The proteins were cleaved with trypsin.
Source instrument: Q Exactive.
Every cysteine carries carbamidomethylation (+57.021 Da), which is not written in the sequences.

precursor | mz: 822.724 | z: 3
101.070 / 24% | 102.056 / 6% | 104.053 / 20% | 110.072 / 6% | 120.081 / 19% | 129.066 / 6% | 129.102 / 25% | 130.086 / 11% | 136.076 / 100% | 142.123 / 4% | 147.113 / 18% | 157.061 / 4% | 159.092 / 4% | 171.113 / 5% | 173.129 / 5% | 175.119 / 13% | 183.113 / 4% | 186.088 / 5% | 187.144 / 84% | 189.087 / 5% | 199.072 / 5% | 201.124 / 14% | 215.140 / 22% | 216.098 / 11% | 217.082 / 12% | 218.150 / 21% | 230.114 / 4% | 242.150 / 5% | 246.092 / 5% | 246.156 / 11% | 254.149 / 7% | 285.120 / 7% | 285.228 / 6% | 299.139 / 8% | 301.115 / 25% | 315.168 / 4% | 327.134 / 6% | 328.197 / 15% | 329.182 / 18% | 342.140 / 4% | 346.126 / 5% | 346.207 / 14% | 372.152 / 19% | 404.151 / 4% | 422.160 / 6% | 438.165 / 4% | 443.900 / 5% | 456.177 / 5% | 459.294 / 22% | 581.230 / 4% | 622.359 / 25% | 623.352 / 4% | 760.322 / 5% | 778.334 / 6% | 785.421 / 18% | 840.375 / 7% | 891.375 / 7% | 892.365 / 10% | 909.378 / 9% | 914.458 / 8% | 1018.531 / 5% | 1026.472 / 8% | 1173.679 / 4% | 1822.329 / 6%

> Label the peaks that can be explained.
147.113 is y1 +K | 218.150 is y2 +A | 346.207 is y3 +Q | 459.294 is y4 +L | 622.359 is y5 +Y | 785.421 is y6 +Y | 914.458 is y7 +E | 215.140 is b2 +TL | 329.182 is b4 +GG | 778.334 is b9 | 909.378 is b10 +M | 129.102 is y1-H2O | 130.086 is y1-NH3 | 201.124 is y2-NH3 | 328.197 is y3-H2O | 1026.472 is y8-NH3 | 254.149 is b3-H2O | 760.322 is b9-H2O | 891.375 is b10-H2O | 187.144 is a2 | 171.113 is internal LG | 189.087 is internal SE-CO | 199.072 is internal SE-H2O | 216.098 is internal TN | 217.082 is internal SE | 242.150 is internal LQ | 246.092 is internal GGM | 299.139 is internal YY-CO | 315.168 is internal VTN | 327.134 is internal YY | 346.126 is internal SEE | 438.165 is internal EYY-H2O | 456.177 is internal EYY | 101.070 is Q immonium | 102.056 is E immonium | 104.053 is M immonium | 136.076 is Y immonium

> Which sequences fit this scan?
TLGGYGDGGMIVTNSEEYYLQAK (99%)

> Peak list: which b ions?
b2, b4, b9 and b10.

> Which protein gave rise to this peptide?
Pleiotropic regulatory protein (HMPREF9195_00283, A0AA87NSC9, Treponema medium), residues 191 to 213.